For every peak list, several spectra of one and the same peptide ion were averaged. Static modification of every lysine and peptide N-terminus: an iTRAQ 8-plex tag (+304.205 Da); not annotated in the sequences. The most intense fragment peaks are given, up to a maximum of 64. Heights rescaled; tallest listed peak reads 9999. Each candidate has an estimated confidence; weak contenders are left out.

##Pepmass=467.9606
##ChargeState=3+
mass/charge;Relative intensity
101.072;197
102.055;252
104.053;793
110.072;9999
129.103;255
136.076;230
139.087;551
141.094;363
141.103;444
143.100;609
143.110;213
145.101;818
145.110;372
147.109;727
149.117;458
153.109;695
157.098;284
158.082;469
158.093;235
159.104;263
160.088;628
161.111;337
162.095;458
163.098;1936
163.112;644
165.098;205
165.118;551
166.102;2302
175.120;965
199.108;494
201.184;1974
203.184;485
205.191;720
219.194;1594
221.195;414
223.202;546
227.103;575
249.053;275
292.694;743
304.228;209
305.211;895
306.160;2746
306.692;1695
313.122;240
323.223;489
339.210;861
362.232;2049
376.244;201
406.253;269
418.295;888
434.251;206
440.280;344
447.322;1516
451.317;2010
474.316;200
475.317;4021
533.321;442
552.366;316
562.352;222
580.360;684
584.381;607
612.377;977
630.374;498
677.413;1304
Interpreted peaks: 451.317: y1 +K, 580.360: y2 +E, 677.413: y3 +P, 339.210: y3²⁺, 362.232: b1 +G, 475.317: b2 +L, 612.377: b3 +H, 306.692: b3²⁺, 562.352: y2-H2O, 447.322: a2, 584.381: a3, 199.108: int(PE-CO), 227.103: int(PE), 102.055: Imm-E, 110.072: Imm-H, 305.211: whole tag
Top hit: GLHLPEK [0.99]
Modifications: only the fixed ones
Calculated monoisotopic mass: 1400.8601 Da
Matched intensity: 49%
From protein: Malate synthase A (aceB, P08997)
Protein positions: 169-175
Protein's organism: Escherichia coli
Stretches of unproven order: none

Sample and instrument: The sample analysed here came from Escherichia coli. Fragmentation was done with HCD.